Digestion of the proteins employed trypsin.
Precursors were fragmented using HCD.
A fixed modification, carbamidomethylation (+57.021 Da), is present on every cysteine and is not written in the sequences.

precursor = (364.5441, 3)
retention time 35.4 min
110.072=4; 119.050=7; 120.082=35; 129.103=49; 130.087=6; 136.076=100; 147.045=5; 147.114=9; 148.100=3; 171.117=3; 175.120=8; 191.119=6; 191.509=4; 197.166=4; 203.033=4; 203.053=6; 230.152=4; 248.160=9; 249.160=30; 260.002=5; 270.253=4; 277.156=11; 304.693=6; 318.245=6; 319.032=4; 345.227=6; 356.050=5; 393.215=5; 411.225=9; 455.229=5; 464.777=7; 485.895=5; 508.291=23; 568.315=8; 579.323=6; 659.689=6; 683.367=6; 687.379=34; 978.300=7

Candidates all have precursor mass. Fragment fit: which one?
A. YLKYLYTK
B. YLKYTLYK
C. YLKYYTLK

Choice A, YLKYLYTK.

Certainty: 99%
Interpreted peaks:
| m/z | ion |
|---|---|
| 147.11 | y1 |
| 248.16 | y2 |
| 411.23 | y3 |
| 687.38 | y5 |
| 464.78 | y7++ |
| 277.16 | b2 |
| 568.32 | b4 |
| 129.10 | y1-H2O |
| 130.09 | y1-NH3 |
| 230.15 | y2-H2O |
| 393.22 | y3-H2O |
| 249.16 | a2 |
| 136.08 | imm. Y |